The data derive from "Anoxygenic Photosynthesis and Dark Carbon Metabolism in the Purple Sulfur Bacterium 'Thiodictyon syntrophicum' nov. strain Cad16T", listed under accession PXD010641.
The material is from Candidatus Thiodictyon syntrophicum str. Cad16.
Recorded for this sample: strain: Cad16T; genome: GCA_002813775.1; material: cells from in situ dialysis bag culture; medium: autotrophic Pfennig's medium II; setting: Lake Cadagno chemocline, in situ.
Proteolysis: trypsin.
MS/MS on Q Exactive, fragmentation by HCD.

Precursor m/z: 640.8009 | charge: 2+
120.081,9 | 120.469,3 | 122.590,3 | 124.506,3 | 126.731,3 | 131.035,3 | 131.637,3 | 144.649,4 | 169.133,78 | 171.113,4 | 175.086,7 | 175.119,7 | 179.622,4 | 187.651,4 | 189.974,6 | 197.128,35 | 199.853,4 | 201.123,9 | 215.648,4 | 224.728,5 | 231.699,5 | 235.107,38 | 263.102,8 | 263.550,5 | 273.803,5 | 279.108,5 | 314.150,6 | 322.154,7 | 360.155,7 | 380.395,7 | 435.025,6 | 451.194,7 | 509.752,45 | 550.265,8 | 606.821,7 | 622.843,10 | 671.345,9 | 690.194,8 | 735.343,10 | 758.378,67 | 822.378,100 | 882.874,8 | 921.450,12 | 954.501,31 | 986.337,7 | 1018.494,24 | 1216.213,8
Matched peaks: 175.119 y1 | 322.154 y2 | 451.194 y3 | 550.265 y4 | 735.343 y6 | 822.378 y7 | 921.450 y8 | 1018.494 y9 | 509.752 y9^2+ | 263.102 b2 | 360.155 b3 | 671.345 y6-CH4SO | 758.378 y7-CH4SO | 954.501 y9-CH4SO | 235.107 a2 | 169.133 int. PV-CO | 197.128 int. PV | 120.081 immonium F
Proposed sequence: DFPVSGQVEM[+15.9949]R (prob. 99%)
Elemental formula: C54H85N15O19S
Mass error: +0.4 ppm
Bonds covered: 8 of 10
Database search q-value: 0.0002
Protein's organism: Candidatus Thiodictyon
Residues the ladder does not order: D1-F2, G6-Q7